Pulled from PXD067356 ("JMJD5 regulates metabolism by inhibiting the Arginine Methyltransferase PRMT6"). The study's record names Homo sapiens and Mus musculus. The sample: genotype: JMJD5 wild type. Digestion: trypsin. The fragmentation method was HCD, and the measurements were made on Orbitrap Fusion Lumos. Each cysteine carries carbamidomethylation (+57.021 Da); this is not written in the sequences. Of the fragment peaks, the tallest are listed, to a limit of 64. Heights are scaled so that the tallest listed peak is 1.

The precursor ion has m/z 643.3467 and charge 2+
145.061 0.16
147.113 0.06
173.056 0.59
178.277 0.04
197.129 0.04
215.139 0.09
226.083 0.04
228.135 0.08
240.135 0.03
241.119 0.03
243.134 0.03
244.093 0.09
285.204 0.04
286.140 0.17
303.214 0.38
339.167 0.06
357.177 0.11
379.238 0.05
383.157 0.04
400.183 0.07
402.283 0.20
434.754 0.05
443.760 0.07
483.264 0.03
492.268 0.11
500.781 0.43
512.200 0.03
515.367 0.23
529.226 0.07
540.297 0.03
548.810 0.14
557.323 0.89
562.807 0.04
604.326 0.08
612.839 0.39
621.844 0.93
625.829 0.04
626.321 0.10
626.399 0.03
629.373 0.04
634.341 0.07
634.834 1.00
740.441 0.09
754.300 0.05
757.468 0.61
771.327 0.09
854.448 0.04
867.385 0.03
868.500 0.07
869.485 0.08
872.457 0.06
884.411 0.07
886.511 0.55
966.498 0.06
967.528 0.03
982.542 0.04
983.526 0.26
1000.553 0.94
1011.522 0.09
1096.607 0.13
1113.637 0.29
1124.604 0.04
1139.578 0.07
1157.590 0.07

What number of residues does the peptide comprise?
Its length is 10 residues.

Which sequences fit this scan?
[Carbamyl]-ELNENQLVRK - very likely, 90%

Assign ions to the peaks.
a1 at 145.061, y1 at 147.113, b1 at 173.056, int. NE-H2O at 226.083, int. LN at 228.135, int. NE at 244.093, y2-H2O at 285.204, b2 at 286.140, y2 at 303.214, int. LNE-H2O at 339.167, int. LNE at 357.177, y6²⁺ at 379.238, b3-NH3 at 383.157, b3 at 400.183, y3 at 402.283, y7-H2O²⁺ at 434.754, y7²⁺ at 443.760, y8-NH3²⁺ at 492.268, y8²⁺ at 500.781, b4-NH3 at 512.200, y4 at 515.367, b4 at 529.226, y9-NH3²⁺ at 548.810, y9²⁺ at 557.323, y5-NH3 at 626.399, prec-H2O²⁺ at 634.341, prec-NH3²⁺ at 634.834, y6-NH3 at 740.441, b6-NH3 at 754.300, y6 at 757.468, b6 at 771.327, b7-NH3 at 867.385, y7-H2O at 868.500, y7-NH3 at 869.485, b7 at 884.411, y7 at 886.511, y8-H2O at 982.542, y8-NH3 at 983.526, y8 at 1000.553, y9-NH3 at 1096.607, y9 at 1113.637, b9 at 1139.578